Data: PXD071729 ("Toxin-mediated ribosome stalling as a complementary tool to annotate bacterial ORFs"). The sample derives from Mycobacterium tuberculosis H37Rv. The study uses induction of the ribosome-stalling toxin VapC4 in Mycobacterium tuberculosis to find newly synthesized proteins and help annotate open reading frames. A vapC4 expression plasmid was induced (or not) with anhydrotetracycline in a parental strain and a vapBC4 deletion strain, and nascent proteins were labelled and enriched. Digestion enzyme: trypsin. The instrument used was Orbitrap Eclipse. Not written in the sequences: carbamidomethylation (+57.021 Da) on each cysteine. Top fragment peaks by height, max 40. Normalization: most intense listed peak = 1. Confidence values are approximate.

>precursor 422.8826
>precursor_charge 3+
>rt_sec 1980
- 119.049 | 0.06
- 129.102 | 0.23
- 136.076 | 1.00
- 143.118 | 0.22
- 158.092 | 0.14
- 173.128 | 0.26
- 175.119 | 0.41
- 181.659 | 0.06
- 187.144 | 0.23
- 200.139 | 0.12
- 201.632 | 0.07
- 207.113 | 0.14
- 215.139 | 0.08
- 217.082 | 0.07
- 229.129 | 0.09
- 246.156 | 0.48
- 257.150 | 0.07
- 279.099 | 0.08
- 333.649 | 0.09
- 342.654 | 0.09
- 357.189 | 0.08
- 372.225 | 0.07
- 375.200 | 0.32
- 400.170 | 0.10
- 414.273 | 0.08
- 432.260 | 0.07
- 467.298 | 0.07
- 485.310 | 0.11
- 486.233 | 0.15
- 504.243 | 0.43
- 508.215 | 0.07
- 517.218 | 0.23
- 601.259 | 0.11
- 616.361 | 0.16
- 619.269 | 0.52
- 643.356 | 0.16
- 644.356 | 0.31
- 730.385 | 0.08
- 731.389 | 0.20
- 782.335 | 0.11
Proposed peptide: AKTIAYDEEAR
Estimated confidence: 99%
Modified residues: none
Calculated monoisotopic mass: 1265.6252 Da
Precursor error: +0.6 ppm
Intensity explained: 62%
From protein: Chaperonin GroEL 2 (groEL2, P9WPE7)
Order not fixed by the main ion series: A1-K2, T3-I4
Peak labels: immonium Y = 136.076, y5+ = 619.269, y2+ = 246.156, y4+ = 504.243, y1+ = 175.119, y3+ = 375.200, int. TI-CO = 187.144, y4-H2O+ = 486.233, y1-NH3+ = 158.092, b2+ = 200.139, y6+ = 782.335, b5+ = 485.310, y5-H2O+ = 601.259, y2-NH3+ = 229.129, int. YD = 279.099, y3-H2O+ = 357.189, b4+ = 414.273, int. TI = 215.139, b5-H2O+ = 467.298